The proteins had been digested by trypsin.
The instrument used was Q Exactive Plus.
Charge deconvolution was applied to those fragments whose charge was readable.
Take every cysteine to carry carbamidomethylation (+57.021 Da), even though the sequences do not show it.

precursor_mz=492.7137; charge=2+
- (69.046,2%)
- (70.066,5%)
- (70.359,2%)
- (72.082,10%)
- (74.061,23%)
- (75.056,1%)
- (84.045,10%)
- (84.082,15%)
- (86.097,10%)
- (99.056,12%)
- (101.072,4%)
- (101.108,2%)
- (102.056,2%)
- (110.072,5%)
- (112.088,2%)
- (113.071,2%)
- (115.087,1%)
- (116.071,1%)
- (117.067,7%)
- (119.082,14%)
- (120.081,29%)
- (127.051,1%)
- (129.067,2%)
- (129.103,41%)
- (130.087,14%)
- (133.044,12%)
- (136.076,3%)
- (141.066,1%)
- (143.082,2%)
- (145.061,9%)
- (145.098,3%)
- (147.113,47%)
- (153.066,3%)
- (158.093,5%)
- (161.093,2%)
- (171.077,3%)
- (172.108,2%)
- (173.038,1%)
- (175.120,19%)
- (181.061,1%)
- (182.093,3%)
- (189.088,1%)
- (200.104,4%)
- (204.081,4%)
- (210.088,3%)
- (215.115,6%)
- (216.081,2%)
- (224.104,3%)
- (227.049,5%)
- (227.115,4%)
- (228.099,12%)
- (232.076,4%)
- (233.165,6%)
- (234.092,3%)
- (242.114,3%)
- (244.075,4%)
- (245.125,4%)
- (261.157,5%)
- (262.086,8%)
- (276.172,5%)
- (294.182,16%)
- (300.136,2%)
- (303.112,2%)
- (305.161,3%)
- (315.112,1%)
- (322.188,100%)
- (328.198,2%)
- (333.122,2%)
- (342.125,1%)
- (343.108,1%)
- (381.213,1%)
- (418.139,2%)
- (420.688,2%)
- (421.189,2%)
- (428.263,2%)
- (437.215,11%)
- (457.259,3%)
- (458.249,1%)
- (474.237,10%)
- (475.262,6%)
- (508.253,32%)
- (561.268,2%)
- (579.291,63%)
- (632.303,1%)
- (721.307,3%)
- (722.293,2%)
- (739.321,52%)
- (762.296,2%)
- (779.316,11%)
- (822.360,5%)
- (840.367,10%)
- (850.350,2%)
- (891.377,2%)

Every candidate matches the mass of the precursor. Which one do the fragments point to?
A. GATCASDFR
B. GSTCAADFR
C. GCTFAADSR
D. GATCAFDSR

GSTCAADFR, labeled B. The matched b and y ions number 4 for A, 9 for B, 1 for C and 2 for D.

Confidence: 0.99
Peaks accounted for:
322.188,y(2)
579.291,y(5)
739.321,y(6)
508.253,y(4)
120.081,immonium F
74.061,immonium T
175.120,y(1)
133.044,immonium C(cam)
228.099,b(3)-H2O
437.215,y(3)
840.367,y(7)
145.061,b(2)
262.086,TC internal
117.067,a(2)
822.360,y(7)-H2O
158.093,y(1)-NH3
232.076,CA internal
204.081,CA-CO internal
244.075,TC-H2O internal
234.092,TC-CO internal
305.161,y(2)-NH3
171.077,ST-H2O internal
721.307,y(6)-H2O
333.122,TCA internal
418.139,CAAD internal
112.088,immonium R-NH3
143.082,AA internal
722.293,y(6)-NH3
303.112,CAA internal
421.189,y(7)^2 13C
161.093,ST-CO internal
420.688,y(7)^2
115.087,AA-CO internal
189.088,ST internal
127.051,b(2)-H2O
315.112,TCA-H2O internal